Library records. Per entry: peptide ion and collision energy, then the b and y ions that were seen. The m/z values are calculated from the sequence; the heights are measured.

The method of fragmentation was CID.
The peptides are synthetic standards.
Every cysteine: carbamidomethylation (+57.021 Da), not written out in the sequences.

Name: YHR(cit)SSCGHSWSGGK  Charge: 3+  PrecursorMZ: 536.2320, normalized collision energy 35
229.611 1 b3 2+
261.156 3 y3
273.127 7 b4 2+
301.130 88 b2
348.188 4 y4
379.683 5 y7 2+
408.193 4 y8 2+
458.215 13 b3
488.209 4 y9 2+
493.698 11 b8 2+
545.247 1 b4
575.241 79 y11 2+
621.299 25 y6
630.254 2 b10 2+
632.279 49 b5
653.783 100 y12 2+
673.770 2 b11 2+
702.281 3 b12 2+
722.313 13 y13 2+
730.792 9 b13 2+
758.358 4 y7
815.379 5 y8
849.331 1 b7
1149.474 2 y11

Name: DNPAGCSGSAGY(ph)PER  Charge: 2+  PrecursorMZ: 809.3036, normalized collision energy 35
398.167 3 b4
401.214 24 y3
455.188 3 b5
615.219 6 b6
644.244 3 y4
694.769 100 y13 2+
701.265 16 y5
702.251 6 b7
751.790 4 y14 2+
759.273 3 b8
772.303 7 y6
846.305 3 b9
859.335 6 y7
916.356 9 y8
917.342 6 b10
974.363 2 b11
1003.388 12 y9
1163.419 4 y10
1217.393 22 b12
1220.440 15 y11
1291.477 2 y12
1388.530 1 y13
1443.488 1 b14

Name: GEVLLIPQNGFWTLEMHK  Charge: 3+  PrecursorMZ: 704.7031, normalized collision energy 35
286.140 5 b3
379.697 1 y6 2+
399.224 6 b4
512.308 13 b5
546.271 1 y8 2+
574.781 3 y9 2+
625.392 24 b6
631.803 1 y10 2+
657.339 2 y5
695.832 30 y11 2+
744.359 100 y12 2+
800.901 59 y13 2+
857.443 47 y14 2+
913.985 26 y15 2+
963.519 6 y16 2+
964.546 5 b9
983.498 26 b17 2+
1148.556 2 y9
1262.599 1 y10

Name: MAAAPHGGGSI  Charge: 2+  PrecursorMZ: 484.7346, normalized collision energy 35
203.085 34 b2
274.122 41 b3
312.659 2 y7 2+
345.159 28 b4
348.177 2 y8 2+
383.696 29 y9 2+
390.198 4 y5
419.187 23 b10 2+
527.257 3 y6
579.271 4 b6
624.310 82 y7
636.292 1 b7
693.314 1 b8
695.347 37 y8
750.335 2 b9
766.384 100 y9
837.421 29 y10

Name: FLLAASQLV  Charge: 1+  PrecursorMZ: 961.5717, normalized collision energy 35
445.281 2 b4
516.318 6 b5
517.298 1 y5
588.335 3 y6
603.350 5 b6
701.419 5 y7
731.409 29 b7
844.493 100 b8

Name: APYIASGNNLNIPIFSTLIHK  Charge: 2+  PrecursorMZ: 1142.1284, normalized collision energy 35
397.256 1 y3
445.245 3 b4
510.340 2 y4
516.282 3 b5
611.388 2 y5
641.880 1 y11 2+
660.335 1 b7
698.420 5 y6
774.378 2 b8
845.488 10 y7
884.491 3 y16 2+
888.421 3 b9
920.010 5 y17 2+
958.572 2 y8
976.552 9 y18 2+
1001.505 6 b10
1055.625 100 y9
1058.083 6 y19 2+
1069.076 10 b20 2+
1106.610 2 y20 2+
1115.548 9 b11
1168.709 11 y10
1228.632 33 b12
1282.752 19 y11
1395.836 9 y12
1438.769 5 b14
1509.879 7 y13
1585.837 2 b15
1623.922 5 y14
1680.943 9 y15
1767.975 13 y16
1839.012 8 y17
1887.001 2 b18

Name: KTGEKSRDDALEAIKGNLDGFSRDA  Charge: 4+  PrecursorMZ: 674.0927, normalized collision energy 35
230.150 2 b2
361.183 2 y3
384.170 1 y7 2+
394.225 3 b7 2+
401.211 2 b11 3+
416.214 2 b4
431.558 3 y12 3+
444.225 2 b12 3+
448.215 11 y4
451.738 7 b8 2+
467.904 2 b13 3+
497.733 1 y9 2+
498.251 2 y14 3+
505.598 2 b14 3+
509.252 25 b9 2+
526.244 2 y10 2+
535.946 3 y15 3+
544.309 5 b5
548.297 3 b15 3+
559.625 3 y16 3+
567.304 8 b16 3+
590.291 19 y11 2+
595.283 9 y5
597.967 5 y17 3+
601.312 16 b11 2+
605.318 8 b17 3+
631.341 16 b6
636.310 4 y18 3+
643.013 37 b18 3+
646.833 14 y12 2+
652.305 97 y6
665.833 21 b12 2+
681.355 18 b19 3+
682.352 14 y13 2+
688.343 3 y19 3+
700.362 4 b20 3+
701.352 25 b13 2+
717.354 8 y20 3+
746.873 8 y14 2+
749.385 18 b21 3+
757.894 28 b14 2+
760.052 23 y21 3+
767.332 44 y7
778.396 2 b22 3+
787.442 3 b7
803.415 9 y15 2+
821.942 28 b15 2+
830.430 7 b23 3+
838.934 42 y16 2+
850.452 11 b16 2+
855.756 100 y24 3+
868.772 6 b24 3+
880.416 12 y8
896.447 16 y17 2+
902.469 4 b8
907.474 7 b17 2+
953.961 4 y18 2+
964.016 2 b18 2+
994.459 8 y9
1017.496 2 b9
1021.529 1 b19 2+
1050.040 1 b20 2+
1051.480 34 y10
1088.533 1 b10
1179.575 7 y11
1204.096 1 y22 2+

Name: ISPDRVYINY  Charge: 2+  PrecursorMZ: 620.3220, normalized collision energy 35
182.081 2 y1
201.123 2 b2
296.124 10 y2
409.208 4 y3
472.764 2 b8 2+
520.264 100 y8 2+
529.785 27 b9 2+
563.780 3 y9 2+
569.304 3 b5
572.271 3 y4
668.373 6 b6
827.441 2 y6
831.436 12 b7
944.520 21 b8
1039.521 10 y8
1058.563 4 b9

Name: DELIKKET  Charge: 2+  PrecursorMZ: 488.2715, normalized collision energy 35
245.077 74 b2
249.108 2 y2
358.161 55 b3
366.237 66 y6 2+
377.203 19 y3
428.742 100 b7 2+
430.758 64 y7 2+
471.245 32 b4
505.298 49 y4
599.340 2 b5
618.382 55 y5
727.435 15 b6
731.466 36 y6
856.477 11 b7

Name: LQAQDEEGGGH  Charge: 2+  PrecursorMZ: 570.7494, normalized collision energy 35
242.150 27 b2
270.120 1 y3
313.187 8 b3
327.141 7 y4
441.246 4 b4
450.178 2 y9 2+
456.184 6 y5
514.207 8 y10 2+
556.273 5 b5
585.226 6 y6
685.315 2 b6
700.253 18 y7
814.358 3 b7
828.312 11 y8
899.349 100 y9
985.422 1 b10

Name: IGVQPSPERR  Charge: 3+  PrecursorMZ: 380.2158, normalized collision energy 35
166.114 2 y2 2+
171.113 5 b2
270.181 3 b3
331.220 2 y2
371.204 31 y6 2+
398.240 3 b4
435.233 15 y7 2+
484.767 22 y8 2+
513.278 100 y9 2+

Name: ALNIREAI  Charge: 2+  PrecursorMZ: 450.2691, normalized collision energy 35
132.102 7 y1
185.128 31 b2
203.139 4 y2
244.645 1 y4 2+
299.171 13 b3
332.182 3 y3
349.203 3 b6 2+
358.208 16 y6 2+
384.722 50 b7 2+
412.255 11 b4
414.751 9 y7 2+
488.283 26 y4
568.357 10 b5
601.367 21 y5
697.399 9 b6
715.410 100 y6
768.436 57 b7

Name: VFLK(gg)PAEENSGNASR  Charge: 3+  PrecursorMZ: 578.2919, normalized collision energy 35
247.144 22 b2
262.151 2 y2
333.188 2 y3
353.167 3 y7 2+
360.228 7 b3
417.689 2 y8 2+
447.231 4 y4
450.253 2 b7 2+
482.210 2 y9 2+
504.252 15 y5
514.774 6 b8 2+
517.729 1 y10 2+
566.255 53 y11 2+
571.796 6 b9 2+
591.284 8 y6
602.366 31 b4
615.312 8 b10 2+
643.822 3 b11 2+
687.324 43 y12 2+
700.844 2 b12 2+
705.327 4 y7
736.362 12 b13 2+
743.866 100 y13 2+
770.456 3 b6
779.878 1 b14 2+
817.400 7 y14 2+
834.370 2 y8
899.499 2 b7
1028.541 2 b8
1131.503 3 y11

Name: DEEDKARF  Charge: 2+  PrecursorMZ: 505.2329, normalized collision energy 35
166.086 7 y1
245.077 49 b2
261.163 11 y4 2+
318.677 9 y5 2+
322.187 19 y2
344.643 1 b6 2+
374.119 100 b3
383.198 19 y6 2+
393.224 66 y3
422.693 64 b7 2+
447.719 74 y7 2+
489.146 26 b4
521.319 48 y4
617.241 20 b5
636.346 65 y5
688.278 2 b6
765.389 39 y6
844.380 8 b7